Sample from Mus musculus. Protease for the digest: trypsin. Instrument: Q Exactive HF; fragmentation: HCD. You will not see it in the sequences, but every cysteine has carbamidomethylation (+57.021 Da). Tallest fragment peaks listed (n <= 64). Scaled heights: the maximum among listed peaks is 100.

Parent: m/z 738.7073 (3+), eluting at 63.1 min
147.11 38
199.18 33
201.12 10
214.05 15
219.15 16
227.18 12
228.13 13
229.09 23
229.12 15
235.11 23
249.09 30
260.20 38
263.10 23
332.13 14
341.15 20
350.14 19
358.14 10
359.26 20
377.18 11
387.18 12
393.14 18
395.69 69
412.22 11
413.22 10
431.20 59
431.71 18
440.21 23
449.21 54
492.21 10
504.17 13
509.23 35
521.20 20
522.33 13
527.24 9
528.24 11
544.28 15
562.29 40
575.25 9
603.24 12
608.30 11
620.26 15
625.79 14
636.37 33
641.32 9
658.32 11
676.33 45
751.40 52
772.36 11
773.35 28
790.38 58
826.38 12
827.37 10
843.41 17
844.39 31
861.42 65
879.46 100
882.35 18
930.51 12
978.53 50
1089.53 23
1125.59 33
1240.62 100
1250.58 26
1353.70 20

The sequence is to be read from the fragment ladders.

The precursor, m/z 738.7073 with charge state 3+, has neutral mass 2213.100 Da.

Here is the y series, read from the C-terminus and starting from water plus a proton (19.018):
y1 147.11: +128.09 = K
y2 260.20: +113.09 = L/I
y3 359.26: +99.06 = V
y4 522.33: +163.07 = Y
y5 636.37: +114.04 = N
y6 751.40: +115.03 = D
y7 879.46: +128.06 = Q
y8 978.53: +99.07 = V
y9 1125.59: +147.06 = F
y10 1240.62: +115.03 = D
y11 1353.70: +113.08 = L/I
The whole peptide (MH+) lies 860.41 above the last y ion, matching an unread stretch

b series, reading in from the N-terminus, initial value a proton (1.007):
b2 249.09: +248.08 = possibly M(+15.99) + T
b3 350.14: +101.05 = T
b4 449.21: +99.07 = V
b5 562.29: +113.08 = L/I
b6 676.33: +114.04 = N
b7 790.38: +114.05 = N
b8 861.42: +71.04 = A
b10 1089.53: +228.11 = possibly D + L/I, or E + V, or M + P

So far the sequence reads {248.08}TVLNNALDFVQDNYVLK, with masses in place of the unread parts. Mass does not tell L from I, so L stands for either.

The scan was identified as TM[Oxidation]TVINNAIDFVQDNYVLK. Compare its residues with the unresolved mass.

The gap of 248.08 is TM[Oxidation], calculated 248.083.
Calculated mass 2213.104 Da; observed 2213.100 Da.

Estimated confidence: 0.99
Peak assignments: 147.11 = y1+ | 201.12 = int TV | 228.13 = int IN | 229.09 = int NN | 229.12 = int ID | 235.11 = int DF-CO | 249.09 = b2+ | 260.20 = y2+ | 263.10 = int DF | 332.13 = b3-H2O+ | 350.14 = b3+ | 358.14 = int QDN | 359.26 = y3+ | 377.18 = int NYV | 393.14 = int DNY | 413.22 = int INNA | 449.21 = b4+ | 492.21 = int DNYV | 521.20 = int QDNY | 522.33 = y4+ | 544.28 = b5-H2O+ | 562.29 = b5+ | 636.37 = y5+ | 658.32 = b6-H2O+ | 676.33 = b6+ | 751.40 = y6+ | 772.36 = b7-H2O+ | 773.35 = b7-NH3+ | 790.38 = b7+ | 843.41 = b8-H2O+ | 844.39 = b8-NH3+ | 861.42 = b8+ | 879.46 = y7+ | 978.53 = y8+ | 1089.53 = b10+ | 1125.59 = y9+ | 1240.62 = y10+ | 1353.70 = y11+